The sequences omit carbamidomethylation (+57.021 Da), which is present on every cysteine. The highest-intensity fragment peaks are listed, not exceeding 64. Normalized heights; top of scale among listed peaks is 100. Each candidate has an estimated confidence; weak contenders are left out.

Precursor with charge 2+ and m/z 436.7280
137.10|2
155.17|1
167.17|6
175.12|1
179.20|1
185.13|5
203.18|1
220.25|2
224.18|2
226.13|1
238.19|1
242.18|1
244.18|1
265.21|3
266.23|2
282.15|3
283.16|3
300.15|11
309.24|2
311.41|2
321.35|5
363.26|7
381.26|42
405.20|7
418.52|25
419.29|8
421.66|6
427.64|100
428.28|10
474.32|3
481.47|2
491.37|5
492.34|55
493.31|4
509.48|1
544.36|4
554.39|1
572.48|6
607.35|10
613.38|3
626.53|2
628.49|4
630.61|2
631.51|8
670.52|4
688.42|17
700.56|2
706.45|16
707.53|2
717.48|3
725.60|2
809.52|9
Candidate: R(+10.01)VDYSGR(+10.01), probability 99%
Chemical formula: C23[13C]12H57N5[15N]8O12 | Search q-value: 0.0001 | Stretches of unproven order: none
Labelled peaks:
y1+: 185.13
y2+: 242.18
y4+: 492.34
y5+: 607.35
y6+: 706.45
b3+: 381.26
b4+: 544.36
b5+: 631.51
b6+: 688.42
y1-H2O+: 167.17
y2-H2O+: 224.18
y4-H2O+: 474.32
b3-H2O+: 363.26
b5-H2O+: 613.38
b6-H2O+: 670.52
precursor-H2O++: 427.64
y4+ isotope: 493.31
y6+ isotope: 707.53

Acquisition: Source species: Staphylococcus aureus subsp. aureus str. Newman. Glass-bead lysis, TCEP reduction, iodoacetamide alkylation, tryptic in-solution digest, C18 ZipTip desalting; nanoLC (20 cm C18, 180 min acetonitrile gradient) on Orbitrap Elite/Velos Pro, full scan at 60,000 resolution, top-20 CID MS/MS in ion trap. The enzyme used for digestion was trypsin. Expect fragment mass errors of up to 0.5 m/z.